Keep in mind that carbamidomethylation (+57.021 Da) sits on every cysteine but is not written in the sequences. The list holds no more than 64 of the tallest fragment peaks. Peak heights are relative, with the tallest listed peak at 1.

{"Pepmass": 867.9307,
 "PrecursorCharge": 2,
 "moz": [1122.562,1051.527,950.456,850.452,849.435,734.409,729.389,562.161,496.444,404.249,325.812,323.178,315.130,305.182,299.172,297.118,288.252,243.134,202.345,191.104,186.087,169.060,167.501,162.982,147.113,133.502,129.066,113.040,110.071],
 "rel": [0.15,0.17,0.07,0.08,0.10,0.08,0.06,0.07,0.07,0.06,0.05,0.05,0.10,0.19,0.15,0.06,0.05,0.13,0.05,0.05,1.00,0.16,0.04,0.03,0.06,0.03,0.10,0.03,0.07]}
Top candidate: GQIEGQATTN(deam)GTATVSAK
Confidence: 98%
Other candidates: -
Mods: deamidation on N10 | Formula: C70H119N21O30 | Calculated mass: 1733.8432 Da | Precursor mass error: +2.1 ppm | Cleavages seen: 9 of 17 | Protein match: Elongation factor G (fusA, Q31PV4) | Position in protein: 628-645 | Observed mass: 1733.847 Da | Order not fixed by the main ion series: G1-Q2, E4-Q6, G11-T14, S16-A17
Interpreted peaks:
186.087 → b2
305.182 → y3
1051.527 → y11
169.060 → b2-NH3
1122.562 → y12
299.172 → b3
243.134 → int IE
849.435 → y9
315.130 → int EGQ
734.409 → y8
147.113 → y1
297.118 → int EGQ-H2O
404.249 → y4

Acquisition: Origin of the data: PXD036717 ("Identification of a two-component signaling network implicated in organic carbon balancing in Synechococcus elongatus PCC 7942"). Derived from Synechococcus elongatus PCC 7942 = FACHB-805. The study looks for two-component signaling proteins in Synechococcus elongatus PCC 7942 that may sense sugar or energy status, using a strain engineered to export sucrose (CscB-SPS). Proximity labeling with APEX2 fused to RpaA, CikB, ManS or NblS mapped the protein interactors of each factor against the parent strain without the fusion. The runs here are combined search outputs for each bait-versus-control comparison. Sample details: strain: PCC 7942; material: cells; genotype: sucrose export strain (CscB-SPS); extract: streptavidin-enriched biotinylated proteins; comparison: NblS-APEX2 bait versus parent strain without fusion. Digestion protease: trypsin. Measured on Q Exactive. Where isotope peaks gave a fragment's charge, it was converted to its singly charged m/z.